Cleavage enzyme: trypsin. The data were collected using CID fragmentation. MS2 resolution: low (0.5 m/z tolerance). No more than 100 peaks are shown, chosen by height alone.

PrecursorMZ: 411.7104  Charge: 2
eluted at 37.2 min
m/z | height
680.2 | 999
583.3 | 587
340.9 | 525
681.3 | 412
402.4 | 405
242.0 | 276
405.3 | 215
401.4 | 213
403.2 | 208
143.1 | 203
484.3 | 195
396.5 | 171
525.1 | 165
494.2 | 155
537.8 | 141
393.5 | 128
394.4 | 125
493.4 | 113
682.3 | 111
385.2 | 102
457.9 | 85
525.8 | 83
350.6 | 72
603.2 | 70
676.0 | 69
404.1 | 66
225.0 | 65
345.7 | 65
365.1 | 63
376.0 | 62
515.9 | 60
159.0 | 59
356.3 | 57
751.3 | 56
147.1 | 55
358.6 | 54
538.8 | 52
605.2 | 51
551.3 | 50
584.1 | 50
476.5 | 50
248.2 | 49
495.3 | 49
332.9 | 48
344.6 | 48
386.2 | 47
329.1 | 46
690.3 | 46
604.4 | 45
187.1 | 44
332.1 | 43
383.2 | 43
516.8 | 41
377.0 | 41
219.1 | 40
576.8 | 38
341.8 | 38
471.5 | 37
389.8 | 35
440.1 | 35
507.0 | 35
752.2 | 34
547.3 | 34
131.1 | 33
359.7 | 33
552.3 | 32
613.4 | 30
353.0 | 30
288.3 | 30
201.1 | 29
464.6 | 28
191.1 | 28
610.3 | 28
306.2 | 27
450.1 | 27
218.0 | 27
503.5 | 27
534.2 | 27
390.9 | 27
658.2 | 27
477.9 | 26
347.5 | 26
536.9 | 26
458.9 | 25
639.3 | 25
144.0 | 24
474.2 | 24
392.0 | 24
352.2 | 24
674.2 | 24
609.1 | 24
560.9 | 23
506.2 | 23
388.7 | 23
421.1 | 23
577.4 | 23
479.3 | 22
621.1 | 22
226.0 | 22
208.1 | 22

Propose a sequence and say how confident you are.
AAWEFAK, probability 99%

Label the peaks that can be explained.
b2 at 143.1 | y1 at 147.1 | immonium W at 159.0 | y2 at 218.0 | b3 at 329.1 | y5 2+ at 340.9 | y3 at 365.1 | precursor-H2O 2+ at 402.4 | b4-H2O at 440.1 | b4 at 457.9 | b4 13C at 458.9 | y4 at 494.2 | y4 13C at 495.3 | b5 at 605.2 | b6-H2O at 658.2 | y5 at 680.2 | y5 13C at 681.3 | y6 at 751.3 | y6 13C at 752.2

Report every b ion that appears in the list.
b2, b3, b4 and b5.

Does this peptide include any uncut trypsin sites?
It has none.

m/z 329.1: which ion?
m/z 329.1, ion b3, the first 3 residues (AAW), charge 1+.

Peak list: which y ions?
y1, y2, y3, y4, y5 and y6.